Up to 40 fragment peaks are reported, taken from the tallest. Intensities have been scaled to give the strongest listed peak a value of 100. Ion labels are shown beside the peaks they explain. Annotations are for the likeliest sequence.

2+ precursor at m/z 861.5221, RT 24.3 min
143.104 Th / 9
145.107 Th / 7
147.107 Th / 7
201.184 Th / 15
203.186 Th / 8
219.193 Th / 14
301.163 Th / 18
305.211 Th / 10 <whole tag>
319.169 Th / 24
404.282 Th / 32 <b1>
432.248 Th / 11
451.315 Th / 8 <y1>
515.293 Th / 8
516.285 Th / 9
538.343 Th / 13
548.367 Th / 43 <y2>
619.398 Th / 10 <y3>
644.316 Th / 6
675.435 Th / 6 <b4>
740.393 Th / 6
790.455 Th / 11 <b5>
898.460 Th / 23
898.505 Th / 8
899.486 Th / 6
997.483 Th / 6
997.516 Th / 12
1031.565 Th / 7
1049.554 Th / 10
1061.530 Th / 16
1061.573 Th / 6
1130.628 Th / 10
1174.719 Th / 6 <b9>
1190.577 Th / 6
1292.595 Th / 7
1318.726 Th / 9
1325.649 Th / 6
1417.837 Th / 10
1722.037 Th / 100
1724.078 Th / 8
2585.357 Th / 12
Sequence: (itraq8)-VTAVDLSLAPK(itraq8) (confidence 99%)
PTMs: an iTRAQ 8-plex tag on the N-terminus and an iTRAQ 8-plex tag on K11
Molecular formula: C64[13C]14H136N18[15N]2O22
Calculated mass: 1721.0548 Da
Error: -14.6 ppm
Backbone bonds with an ion: 6 of 10
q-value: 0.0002
Precursor neutral mass: 1721.030 Da

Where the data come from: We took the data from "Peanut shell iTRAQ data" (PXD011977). Sample species: Arachis hypogaea. Sample details: run type: fraction series; material: shell; extract: high-pH reversed-phase peptide fraction; itraq channels: mixed treatment conditions. Digestion protease: trypsin. Which instrument? TripleTOF 5600.